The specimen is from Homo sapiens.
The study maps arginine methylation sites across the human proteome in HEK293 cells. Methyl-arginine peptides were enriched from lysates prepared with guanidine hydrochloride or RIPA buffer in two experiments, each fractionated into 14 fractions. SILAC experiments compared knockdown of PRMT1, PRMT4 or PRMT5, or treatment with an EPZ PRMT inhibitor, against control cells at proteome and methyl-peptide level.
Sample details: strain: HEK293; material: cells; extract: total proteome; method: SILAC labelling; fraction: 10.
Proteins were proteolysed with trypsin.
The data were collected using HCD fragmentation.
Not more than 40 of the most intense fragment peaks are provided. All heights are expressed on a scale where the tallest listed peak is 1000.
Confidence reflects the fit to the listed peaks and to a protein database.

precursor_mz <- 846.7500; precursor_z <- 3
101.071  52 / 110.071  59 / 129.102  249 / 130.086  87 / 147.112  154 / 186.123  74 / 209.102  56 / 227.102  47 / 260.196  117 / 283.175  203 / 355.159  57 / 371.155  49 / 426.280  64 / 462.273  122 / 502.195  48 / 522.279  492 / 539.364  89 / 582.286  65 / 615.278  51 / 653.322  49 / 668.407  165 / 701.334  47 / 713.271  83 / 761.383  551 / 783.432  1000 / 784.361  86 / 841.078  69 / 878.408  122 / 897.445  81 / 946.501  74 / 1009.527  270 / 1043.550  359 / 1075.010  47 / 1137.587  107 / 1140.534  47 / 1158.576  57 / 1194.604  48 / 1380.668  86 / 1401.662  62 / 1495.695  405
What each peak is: b7 at 783.432, y7 at 761.383, y10++ at 522.279, b14 at 1495.695, y10 at 1043.550, b9 at 1009.527, y1-H2O at 129.102, internal PGK at 283.175, b6 at 668.407, y1 at 147.112, y4 at 462.273, y17++ at 878.408, y2 at 260.196, b10 at 1137.587, b5 at 539.364, y1-NH3 at 130.086, b13 at 1380.668, y9 at 946.501, internal GK at 186.123, prec-NH3+++ at 841.078, internal PGKPSD at 582.286, b4 at 426.280, y14 at 1401.662, y11 at 1158.576, internal PEQ at 355.159, Imm-Q at 101.071, internal PSDAML at 615.278, internal PSDA at 371.155, internal PSDAM at 502.195, b11 at 1194.604, y14++ at 701.334, internal PE at 227.102
Rank 1: RGVLLEDPEQGGEDPGKPSDAMLK
Confidence in the match: 99%
Chemical formula: C107H176N30O39S
Explained intensity: 91%
Bonds covered: 14 of 23
Protein match: Phosphatase and actin regulator 4 (PHACTR4, Q8IZ21)
Observed mass: 2537.228 Da
Residues the ladder does not order: R1-L4, P8-E9, G12-E13, G16-K17, P18-D20, A21-M22